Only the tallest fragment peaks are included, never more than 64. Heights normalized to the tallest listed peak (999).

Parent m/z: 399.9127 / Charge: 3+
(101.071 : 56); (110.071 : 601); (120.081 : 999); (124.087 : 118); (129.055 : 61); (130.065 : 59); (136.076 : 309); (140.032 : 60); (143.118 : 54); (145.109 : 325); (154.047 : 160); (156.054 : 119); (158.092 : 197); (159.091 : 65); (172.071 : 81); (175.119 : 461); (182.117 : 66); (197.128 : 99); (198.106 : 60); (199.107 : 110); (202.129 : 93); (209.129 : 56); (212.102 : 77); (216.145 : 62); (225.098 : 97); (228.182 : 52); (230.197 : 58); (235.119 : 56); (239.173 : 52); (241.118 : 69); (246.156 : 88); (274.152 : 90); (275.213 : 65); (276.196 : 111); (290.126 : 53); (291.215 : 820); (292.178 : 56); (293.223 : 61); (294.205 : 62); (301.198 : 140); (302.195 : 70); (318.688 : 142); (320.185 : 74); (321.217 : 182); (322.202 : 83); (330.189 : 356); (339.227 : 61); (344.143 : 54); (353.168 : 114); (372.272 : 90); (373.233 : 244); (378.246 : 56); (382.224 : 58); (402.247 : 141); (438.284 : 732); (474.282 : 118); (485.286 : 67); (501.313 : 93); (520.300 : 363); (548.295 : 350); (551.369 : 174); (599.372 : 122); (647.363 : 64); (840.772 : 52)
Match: [+144.1021]-GQAFVIFK[+144.1021]
Match probability: 99%
PTMs: an iTRAQ 4-plex tag on the N-terminus and an iTRAQ 4-plex tag on K8
Molecular formula: C53[13C]6H92N12[15N]2O12
Calculated mass: 1196.7161 Da
Precursor error: +0.1 ppm
Residues the ladder does not order: A3-F4
Peak labels:
120.08: imm F
291.22: y1
438.28: y2
520.30: a4
330.19: b2
548.30: b4
145.11: cleaved tag
373.23: a3
551.37: y3
202.13: b1
302.20: a2
647.36: b5
101.07: imm Q

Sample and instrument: The sample was prepared from Mus musculus. Recorded for this sample: material: sperm; itraq mix: Cmtm4 knockout and wild type. The proteins were cleaved with trypsin. Mass spectrometer: Q Exactive.